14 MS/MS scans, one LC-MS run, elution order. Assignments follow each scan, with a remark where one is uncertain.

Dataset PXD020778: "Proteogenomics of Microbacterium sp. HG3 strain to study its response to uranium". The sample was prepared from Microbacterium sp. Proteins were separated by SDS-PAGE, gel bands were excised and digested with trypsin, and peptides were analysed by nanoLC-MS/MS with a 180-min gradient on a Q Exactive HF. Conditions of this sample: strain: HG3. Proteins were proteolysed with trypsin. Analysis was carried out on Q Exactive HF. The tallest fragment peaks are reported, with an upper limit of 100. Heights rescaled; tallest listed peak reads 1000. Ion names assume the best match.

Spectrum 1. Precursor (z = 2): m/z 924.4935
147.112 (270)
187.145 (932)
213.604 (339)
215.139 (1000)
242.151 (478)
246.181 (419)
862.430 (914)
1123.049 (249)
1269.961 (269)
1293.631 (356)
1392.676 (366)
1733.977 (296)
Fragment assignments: y1+ = 147.112; y2+ = 246.181; y7+ = 862.430; y11+ = 1293.631; b2+ = 215.139; a2+ = 187.145; internal-LQ = 242.151
Suggested sequence: TILQVDSTKPQFEDVK
Reliability: 90%
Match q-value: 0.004

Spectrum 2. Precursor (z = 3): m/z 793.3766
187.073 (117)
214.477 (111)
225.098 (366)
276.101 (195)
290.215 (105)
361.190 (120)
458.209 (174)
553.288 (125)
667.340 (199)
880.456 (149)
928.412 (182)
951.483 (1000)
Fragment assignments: y5+ = 553.288; y6+ = 667.340; y8+ = 880.456; y9+ = 951.483; b2+ = 225.098; b8+ = 928.412
Suggested sequence: SHQTM[Oxidation]LDVTGNNIANVNTTGFK
Reliability: 90%
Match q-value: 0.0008

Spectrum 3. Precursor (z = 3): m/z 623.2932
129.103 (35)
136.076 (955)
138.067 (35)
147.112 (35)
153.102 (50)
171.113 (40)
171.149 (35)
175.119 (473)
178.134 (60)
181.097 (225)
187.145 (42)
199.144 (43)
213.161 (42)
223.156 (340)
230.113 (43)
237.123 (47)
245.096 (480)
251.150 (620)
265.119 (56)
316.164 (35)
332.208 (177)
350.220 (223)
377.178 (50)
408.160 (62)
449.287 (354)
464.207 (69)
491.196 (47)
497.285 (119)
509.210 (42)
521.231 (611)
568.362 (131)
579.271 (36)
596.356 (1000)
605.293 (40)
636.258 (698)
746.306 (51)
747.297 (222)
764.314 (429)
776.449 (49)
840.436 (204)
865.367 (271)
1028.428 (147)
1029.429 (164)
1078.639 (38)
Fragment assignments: y1+ = 175.119; y3+ = 377.178; y4+ = 464.207; y5+ = 521.231; y6+ = 636.258; y7+ = 764.314; y8+ = 865.367; y9+ = 1028.428; b2+ = 251.150; b3+ = 350.220; b4+ = 449.287; b5+ = 596.356; b7+ = 840.436; y7-H2O+ = 746.306; y7-NH3+ = 747.297; b3-H2O+ = 332.208; b7-CH4SO+ = 776.449; a2+ = 223.156; a5+ = 568.362; internal-VV-CO = 171.149; internal-VV = 199.144; internal-LV = 213.161; internal-TQ = 230.113; internal-YT-CO = 237.123; internal-PM[Oxidation] = 245.096; internal-YT = 265.119; internal-PM[Oxidation]Y = 408.160; internal-PM[Oxidation]YT = 509.210; imm. Y = 136.076; y9+ M+1 = 1029.429
Suggested sequence: HLVVFPM[Oxidation]YTQN[Deamidated]GSSDR
Reliability: 99%
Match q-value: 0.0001

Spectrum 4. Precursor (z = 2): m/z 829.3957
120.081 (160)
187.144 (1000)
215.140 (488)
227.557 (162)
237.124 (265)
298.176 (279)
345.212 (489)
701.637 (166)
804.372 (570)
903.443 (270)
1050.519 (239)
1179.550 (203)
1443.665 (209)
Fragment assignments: y3+ = 345.212; y8+ = 804.372; y9+ = 903.443; y10+ = 1050.519; y11+ = 1179.550; y13+ = 1443.665; b2+ = 215.140; b3-H2O+ = 298.176; a2+ = 187.144; imm. F = 120.081
Suggested sequence: TLTYEFVADSDAPTK
Reliability: 90%
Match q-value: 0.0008

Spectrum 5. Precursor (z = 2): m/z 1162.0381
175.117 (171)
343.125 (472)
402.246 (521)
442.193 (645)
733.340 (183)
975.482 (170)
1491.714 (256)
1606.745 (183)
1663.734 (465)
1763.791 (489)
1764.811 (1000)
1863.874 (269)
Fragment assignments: y1+ = 175.117; y4+ = 402.246; y7+ = 733.340; y9+ = 975.482; y17+ = 1763.791; b4-H2O+ = 343.125; b5-H2O+ = 442.193
Suggested sequence: SDGTVVTGDGESELELTDDGGIR picked at isotope +1
Reliability: 60%

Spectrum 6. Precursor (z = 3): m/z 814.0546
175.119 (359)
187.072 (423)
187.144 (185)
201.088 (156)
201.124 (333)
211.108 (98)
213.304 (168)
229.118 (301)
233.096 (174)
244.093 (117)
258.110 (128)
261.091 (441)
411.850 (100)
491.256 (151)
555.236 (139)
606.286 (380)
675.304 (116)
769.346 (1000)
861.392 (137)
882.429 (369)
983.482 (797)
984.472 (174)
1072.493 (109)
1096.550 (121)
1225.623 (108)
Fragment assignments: y1+ = 175.119; y4+ = 491.256; y5+ = 606.286; y6+ = 769.346; y7+ = 882.429; y8+ = 983.482; y9+ = 1096.550; b2+ = 229.118; b2-H2O+ = 211.108; a2+ = 201.124; internal-EG = 187.072; internal-AE = 201.088; internal-GEG = 244.093; internal-AEG = 258.110
Suggested sequence: EVAEGASVEVGEGELTIYDNTTR picked at isotope +1
Reliability: 90%
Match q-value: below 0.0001

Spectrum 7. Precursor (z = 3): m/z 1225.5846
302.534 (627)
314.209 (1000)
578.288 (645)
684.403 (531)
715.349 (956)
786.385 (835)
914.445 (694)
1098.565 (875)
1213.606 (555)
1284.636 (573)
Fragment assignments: y5+ = 578.288; y6+ = 715.349; y7+ = 786.385; y8+ = 914.445; y10+ = 1098.565; y11+ = 1213.606; y12+ = 1284.636; b3+ = 314.209
Suggested sequence: TIVADC[Carbamidomethyl]QTSLTELQTAQSNAADAADALQAHNTSTR picked at isotope +1
Reliability: 50%

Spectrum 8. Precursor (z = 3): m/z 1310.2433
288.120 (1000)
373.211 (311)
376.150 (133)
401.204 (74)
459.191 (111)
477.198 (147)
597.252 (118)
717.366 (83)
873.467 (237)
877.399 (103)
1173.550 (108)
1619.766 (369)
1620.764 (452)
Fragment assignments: y5+ = 717.366; y7+ = 873.467; y10+ = 1173.550; y13+ = 1619.766; b3+ = 288.120; b4+ = 401.204; b8+ = 877.399; a4+ = 373.211; internal-PDY = 376.150; internal-PDYT = 477.198; internal-PPTDAD = 597.252; y13+ M+1 = 1620.764
Suggested sequence: TEGLPDYTPPTDADSM[Oxidation]GGGESNVPYWGQDGVHEIYR picked at isotope +2
Reliability: 55%

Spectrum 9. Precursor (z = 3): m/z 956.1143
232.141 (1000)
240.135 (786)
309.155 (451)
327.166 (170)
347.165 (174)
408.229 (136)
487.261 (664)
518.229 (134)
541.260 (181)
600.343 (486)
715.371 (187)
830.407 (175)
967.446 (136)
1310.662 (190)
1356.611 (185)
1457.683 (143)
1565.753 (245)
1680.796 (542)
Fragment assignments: y5+ = 487.261; y6+ = 600.343; y7+ = 715.371; y8+ = 830.407; y9+ = 967.446; y12+ = 1356.611; y13+ = 1457.683; b3+ = 240.135; b4+ = 327.166; b6+ = 541.260; y15-CH4SO+ = 1565.753; b4-H2O+ = 309.155; b5-H2O+ = 408.229
Suggested sequence: PAASVDYALEYGTATIEM[Oxidation]HDDLPAGSR
Reliability: 90%
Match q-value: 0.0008

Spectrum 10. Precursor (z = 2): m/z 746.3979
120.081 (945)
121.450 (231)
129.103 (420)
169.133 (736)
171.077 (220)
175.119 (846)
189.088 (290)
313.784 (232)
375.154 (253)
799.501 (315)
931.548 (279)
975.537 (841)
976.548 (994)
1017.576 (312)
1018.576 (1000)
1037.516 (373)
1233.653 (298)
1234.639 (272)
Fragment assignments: y1+ = 175.119; y7+ = 799.501; y9+ = 1017.576; b2+ = 189.088; b4+ = 375.154; b2-H2O+ = 171.077; y9+ M+1 = 1018.576
Suggested sequence: STADVSMGIVEILR picked at isotope +1
Reliability: 90%
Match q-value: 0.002

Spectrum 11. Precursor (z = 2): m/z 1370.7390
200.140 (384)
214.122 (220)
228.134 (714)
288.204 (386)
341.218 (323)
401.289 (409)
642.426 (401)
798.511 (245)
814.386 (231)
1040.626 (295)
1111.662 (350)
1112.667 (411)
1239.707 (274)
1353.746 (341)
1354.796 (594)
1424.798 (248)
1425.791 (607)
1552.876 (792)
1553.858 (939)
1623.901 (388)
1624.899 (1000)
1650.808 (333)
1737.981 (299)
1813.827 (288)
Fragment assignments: y2+ = 288.204; y3+ = 401.289; y5+ = 642.426; y7+ = 798.511; y9+ = 1040.626; y10+ = 1111.662; y11+ = 1239.707; y12+ = 1353.746; y13+ = 1424.798; y14+ = 1552.876; y15+ = 1623.901; b2+ = 228.134; b3+ = 341.218; a2+ = 200.140; y10+ M+1 = 1112.667; y13+ M+1 = 1425.791; y15+ M+1 = 1624.899
Suggested sequence: NILSQAGTAM[Oxidation]LAQANQANQGVLQLLR picked at isotope +1
Reliability: 98%
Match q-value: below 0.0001

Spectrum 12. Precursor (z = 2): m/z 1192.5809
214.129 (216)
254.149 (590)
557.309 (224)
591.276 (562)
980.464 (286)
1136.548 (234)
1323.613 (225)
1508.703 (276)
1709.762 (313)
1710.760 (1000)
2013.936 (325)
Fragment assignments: y5+ = 591.276; y8+ = 980.464; y10+ = 1136.548; y16+ = 1709.762; b3-H2O+ = 254.149; b6-H2O+ = 557.309; y16+ M+1 = 1710.760
Suggested sequence: GTLVGFVSDANADGVFELSAEER picked at isotope +1
Reliability: 50%
Not ruled out: GTLVGFVSDAN[Deamidated]ADGVFELSAEER, probability 10%
The extra dalton could be deamidation or an isotope peak.

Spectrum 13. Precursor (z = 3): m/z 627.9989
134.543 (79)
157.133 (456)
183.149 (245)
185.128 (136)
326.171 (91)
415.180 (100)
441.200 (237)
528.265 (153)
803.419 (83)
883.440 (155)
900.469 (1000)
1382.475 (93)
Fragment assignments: y7+ = 803.419; y8+ = 900.469; b2+ = 185.128; b4+ = 415.180; b5+ = 528.265; b8+ = 883.440; a2+ = 157.133; internal-PID = 326.171; internal-PIDD = 441.200
Suggested sequence: ALDDILNQVPIDDIAEK
Reliability: 90%
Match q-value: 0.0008

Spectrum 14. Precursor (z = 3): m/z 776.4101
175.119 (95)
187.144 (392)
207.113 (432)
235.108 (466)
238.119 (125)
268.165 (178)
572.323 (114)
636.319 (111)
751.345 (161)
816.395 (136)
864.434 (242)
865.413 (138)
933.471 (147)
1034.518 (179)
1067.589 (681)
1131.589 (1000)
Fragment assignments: y1+ = 175.119; y5+ = 636.319; y6+ = 751.345; y7+ = 864.434; y9+ = 1034.518; y10+ = 1131.589; b2+ = 235.108; b10+ = 933.471; y10-CH4SO+ = 1067.589; b9-H2O+ = 816.395; a2+ = 207.113; internal-IPG = 268.165
Suggested sequence: AYLDAGATAVFIPGILDM[Oxidation]NVTR picked at isotope +3
Reliability: 90%
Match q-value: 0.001